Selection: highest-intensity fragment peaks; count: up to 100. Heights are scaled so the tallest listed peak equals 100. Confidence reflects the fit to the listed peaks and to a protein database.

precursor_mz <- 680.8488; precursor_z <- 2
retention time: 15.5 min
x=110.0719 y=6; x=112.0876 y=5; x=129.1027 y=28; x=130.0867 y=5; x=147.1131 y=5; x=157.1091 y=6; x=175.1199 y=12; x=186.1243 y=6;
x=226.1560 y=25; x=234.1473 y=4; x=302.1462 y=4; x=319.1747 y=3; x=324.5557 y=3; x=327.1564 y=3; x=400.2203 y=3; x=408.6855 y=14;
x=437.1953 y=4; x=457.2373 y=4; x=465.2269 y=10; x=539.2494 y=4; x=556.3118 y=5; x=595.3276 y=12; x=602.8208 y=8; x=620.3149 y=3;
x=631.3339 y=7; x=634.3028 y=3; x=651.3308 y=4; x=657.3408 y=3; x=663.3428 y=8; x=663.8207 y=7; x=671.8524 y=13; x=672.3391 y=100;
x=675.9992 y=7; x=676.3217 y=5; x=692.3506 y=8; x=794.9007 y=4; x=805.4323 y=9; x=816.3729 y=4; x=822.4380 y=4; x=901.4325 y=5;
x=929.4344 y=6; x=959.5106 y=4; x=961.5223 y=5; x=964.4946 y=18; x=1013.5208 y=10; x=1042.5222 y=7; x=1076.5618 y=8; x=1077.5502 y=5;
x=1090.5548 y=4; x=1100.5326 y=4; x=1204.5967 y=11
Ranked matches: {"RNMHNYILGSR": "90%"}
PTMs: none
Calculated mass: 1359.6830 Da
Mass error: +0.0 ppm
Intensity explained: 49%
Bonds covered: 9 of 10
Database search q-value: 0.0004
Measured neutral mass: 1359.683 Da
Residues the ladder does not order: G9-S10
Peak annotations: p-NH3++ = 672.3391; b6++ = 408.6855; p-H2O++ = 671.8524; y1+ = 175.1199; y10+ = 1204.5967; b7++ = 465.2269; y7-NH3+ = 805.4323; b8+ = 1042.5222; y1-H2O+ = 157.1091; b7+ = 929.4344; immonium H = 110.0719; immonium R-NH3 = 112.0876; y8+ = 959.5106; y3-NH3+ = 302.1462; b6+ = 816.3729; y9+ = 1090.5548; b4+ = 539.2494; b5++ = 327.1564; y3+ = 319.1747

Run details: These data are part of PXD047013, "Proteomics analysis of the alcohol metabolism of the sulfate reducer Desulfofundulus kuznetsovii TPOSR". Sample source (organism): Desulfofundulus sp. TPOSR. Recorded for this sample: strain: TPOSR (DSM 110707); genome: GCF_011393055.1; material: cells; treatment: lactate (20 mM) as electron donor; time: mid-exponential phase. Enzymatic digestion was performed using trypsin. Spectra from Orbitrap Exploris 480, fragmentation method HCD.